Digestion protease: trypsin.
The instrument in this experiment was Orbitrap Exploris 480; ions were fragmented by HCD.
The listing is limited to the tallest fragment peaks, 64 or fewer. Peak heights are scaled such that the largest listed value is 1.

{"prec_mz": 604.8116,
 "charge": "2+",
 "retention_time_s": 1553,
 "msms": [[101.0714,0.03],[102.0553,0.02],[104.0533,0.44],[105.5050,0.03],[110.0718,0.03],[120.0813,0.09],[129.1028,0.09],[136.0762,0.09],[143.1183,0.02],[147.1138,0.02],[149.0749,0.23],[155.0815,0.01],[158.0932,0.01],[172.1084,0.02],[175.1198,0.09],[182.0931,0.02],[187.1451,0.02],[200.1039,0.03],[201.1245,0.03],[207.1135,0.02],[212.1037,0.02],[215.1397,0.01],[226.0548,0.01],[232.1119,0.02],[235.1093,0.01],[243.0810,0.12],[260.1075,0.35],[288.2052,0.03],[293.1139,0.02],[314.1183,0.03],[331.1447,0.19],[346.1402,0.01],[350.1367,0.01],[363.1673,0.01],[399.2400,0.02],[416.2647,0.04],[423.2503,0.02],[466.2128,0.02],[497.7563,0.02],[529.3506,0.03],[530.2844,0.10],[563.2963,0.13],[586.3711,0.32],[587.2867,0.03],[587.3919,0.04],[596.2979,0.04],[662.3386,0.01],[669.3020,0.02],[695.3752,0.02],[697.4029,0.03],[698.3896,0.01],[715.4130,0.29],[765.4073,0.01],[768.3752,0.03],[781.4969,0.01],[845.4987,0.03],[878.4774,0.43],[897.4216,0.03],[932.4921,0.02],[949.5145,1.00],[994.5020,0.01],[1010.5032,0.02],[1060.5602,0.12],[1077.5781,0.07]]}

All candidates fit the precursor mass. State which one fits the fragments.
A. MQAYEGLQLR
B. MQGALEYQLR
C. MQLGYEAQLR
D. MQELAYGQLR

A, that is, MQAYEGLQLR. Count of matched b and y ions: 11 for A, 6 for B, 6 for C and 6 for D.

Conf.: 99%
Fragment ions:
* 175.1198 = y1
* 288.2052 = y2
* 416.2647 = y3
* 529.3506 = y4
* 586.3711 = y5
* 715.4130 = y6
* 878.4774 = y7
* 949.5145 = y8
* 1077.5781 = y9
* 260.1075 = b2
* 331.1447 = b3
* 158.0932 = y1-NH3
* 399.2400 = y3-NH3
* 697.4029 = y6-H2O
* 698.3896 = y6-NH3
* 932.4921 = y8-NH3
* 530.2844 = y9-H2O 2+
* 243.0810 = b2-NH3
* 314.1183 = b3-NH3
* 232.1119 = a2
* 596.2979 = p-NH3 2+
* 207.1135 = internal AY-CO
* 235.1093 = internal AY
* 293.1139 = internal YE
* 350.1367 = internal YEG
* 363.1673 = internal QAY
* 101.0714 = immonium Q
* 102.0553 = immonium E
* 104.0533 = immonium M
* 136.0762 = immonium Y
Probably co-isolated: QALEVMAEYR, charge 2, m/z 605.31; its peaks: b2 200.1039, y5 669.3020, y6 768.3752, y7 897.4216, y8 1010.5032